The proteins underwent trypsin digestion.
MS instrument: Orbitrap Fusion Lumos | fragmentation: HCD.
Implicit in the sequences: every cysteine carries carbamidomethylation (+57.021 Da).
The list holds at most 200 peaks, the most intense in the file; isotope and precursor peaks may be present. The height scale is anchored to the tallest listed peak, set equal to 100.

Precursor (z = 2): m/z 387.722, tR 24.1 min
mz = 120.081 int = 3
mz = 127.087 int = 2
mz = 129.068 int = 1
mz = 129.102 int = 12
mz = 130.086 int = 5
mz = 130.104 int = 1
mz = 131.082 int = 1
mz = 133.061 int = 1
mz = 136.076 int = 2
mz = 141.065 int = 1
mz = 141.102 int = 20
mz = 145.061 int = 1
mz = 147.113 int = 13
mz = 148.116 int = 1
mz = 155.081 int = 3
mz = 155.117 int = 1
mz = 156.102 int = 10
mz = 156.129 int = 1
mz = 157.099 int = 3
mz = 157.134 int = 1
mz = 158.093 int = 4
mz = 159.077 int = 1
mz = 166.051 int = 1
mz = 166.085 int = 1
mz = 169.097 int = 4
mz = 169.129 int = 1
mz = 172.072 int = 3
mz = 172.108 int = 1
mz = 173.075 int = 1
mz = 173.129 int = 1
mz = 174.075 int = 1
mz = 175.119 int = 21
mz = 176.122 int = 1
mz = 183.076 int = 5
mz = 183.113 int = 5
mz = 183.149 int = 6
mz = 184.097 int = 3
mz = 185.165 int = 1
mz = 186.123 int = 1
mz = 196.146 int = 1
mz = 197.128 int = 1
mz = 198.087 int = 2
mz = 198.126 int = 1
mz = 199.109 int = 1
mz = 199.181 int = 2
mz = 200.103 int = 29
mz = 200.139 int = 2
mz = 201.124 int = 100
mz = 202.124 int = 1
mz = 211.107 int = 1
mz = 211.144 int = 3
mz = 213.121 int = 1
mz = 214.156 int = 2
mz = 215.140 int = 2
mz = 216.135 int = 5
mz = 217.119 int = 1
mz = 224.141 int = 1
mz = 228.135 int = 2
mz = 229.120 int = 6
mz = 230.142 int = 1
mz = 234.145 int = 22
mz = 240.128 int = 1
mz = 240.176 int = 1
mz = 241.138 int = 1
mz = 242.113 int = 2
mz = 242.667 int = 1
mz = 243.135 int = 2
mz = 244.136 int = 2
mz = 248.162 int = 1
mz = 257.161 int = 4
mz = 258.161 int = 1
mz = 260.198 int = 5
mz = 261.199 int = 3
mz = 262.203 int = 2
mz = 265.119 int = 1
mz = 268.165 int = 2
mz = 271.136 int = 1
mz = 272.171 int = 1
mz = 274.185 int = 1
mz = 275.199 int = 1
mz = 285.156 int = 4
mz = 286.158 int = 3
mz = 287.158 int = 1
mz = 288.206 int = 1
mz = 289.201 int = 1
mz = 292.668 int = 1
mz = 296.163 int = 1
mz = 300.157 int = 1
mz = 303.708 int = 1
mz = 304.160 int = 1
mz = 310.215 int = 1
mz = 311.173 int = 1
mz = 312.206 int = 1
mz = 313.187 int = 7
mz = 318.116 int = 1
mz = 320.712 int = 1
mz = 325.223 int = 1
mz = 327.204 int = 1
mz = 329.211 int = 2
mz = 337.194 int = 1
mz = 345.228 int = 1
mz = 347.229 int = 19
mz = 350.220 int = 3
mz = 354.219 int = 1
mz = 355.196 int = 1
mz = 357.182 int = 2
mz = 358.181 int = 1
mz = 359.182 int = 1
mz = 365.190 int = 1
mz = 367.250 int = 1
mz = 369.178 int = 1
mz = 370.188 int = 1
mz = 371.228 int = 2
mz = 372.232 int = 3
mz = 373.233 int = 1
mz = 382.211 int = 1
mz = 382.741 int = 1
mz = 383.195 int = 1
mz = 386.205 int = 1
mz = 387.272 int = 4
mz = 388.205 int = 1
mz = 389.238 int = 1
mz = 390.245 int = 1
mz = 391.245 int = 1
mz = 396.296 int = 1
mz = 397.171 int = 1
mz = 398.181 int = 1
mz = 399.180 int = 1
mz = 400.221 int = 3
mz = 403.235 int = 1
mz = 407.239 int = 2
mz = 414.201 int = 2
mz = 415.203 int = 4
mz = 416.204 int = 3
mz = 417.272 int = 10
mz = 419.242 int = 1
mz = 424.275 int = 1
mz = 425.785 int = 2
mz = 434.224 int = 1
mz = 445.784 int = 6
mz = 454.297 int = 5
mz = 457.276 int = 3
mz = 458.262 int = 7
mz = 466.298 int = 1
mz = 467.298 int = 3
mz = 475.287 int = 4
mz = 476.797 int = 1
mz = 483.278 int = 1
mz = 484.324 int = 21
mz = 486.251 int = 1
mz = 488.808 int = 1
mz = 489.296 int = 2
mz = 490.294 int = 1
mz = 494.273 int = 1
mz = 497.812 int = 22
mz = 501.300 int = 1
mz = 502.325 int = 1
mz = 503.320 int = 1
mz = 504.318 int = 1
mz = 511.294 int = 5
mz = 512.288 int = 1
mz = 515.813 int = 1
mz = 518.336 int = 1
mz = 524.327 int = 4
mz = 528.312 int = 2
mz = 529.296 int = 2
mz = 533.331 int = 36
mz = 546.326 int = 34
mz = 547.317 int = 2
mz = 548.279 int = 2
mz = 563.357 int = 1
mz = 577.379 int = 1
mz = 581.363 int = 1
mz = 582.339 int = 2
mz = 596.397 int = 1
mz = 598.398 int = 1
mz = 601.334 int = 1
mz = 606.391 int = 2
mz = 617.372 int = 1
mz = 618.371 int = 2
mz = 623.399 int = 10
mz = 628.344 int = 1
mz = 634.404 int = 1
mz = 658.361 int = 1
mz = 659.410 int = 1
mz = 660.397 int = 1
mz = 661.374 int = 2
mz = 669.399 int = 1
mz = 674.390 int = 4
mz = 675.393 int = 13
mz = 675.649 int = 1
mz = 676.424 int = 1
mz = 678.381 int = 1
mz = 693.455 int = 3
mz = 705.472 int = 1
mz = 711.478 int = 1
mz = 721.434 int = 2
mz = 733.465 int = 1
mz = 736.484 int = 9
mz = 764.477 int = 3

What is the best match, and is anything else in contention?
{"DIAQLSK": "confident"}

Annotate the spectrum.
y1 at 147.113; y2 at 234.145; y3 at 347.229; y4 at 475.287; y5 at 546.326; y6 at 659.410; b2 at 229.120; b3 at 300.157; y1-H2O at 129.102; y1-NH3 at 130.086; y2-H2O at 216.135; y2-NH3 at 217.119; y4-H2O at 457.276; y4-NH3 at 458.262; y5-H2O at 528.312; y5-NH3 at 529.296; b2-H2O at 211.107; a2 at 201.124; internal IAQ at 313.187; internal AQLS at 400.221; y1-H2O isotope at 130.104; y1 isotope at 148.116

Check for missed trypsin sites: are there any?
None were missed.

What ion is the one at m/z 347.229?
Ion y3 is the peak at m/z 347.229: the last 3 residues (LSK), charge 1+.

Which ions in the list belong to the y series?
y1, y2, y3, y4, y5 and y6.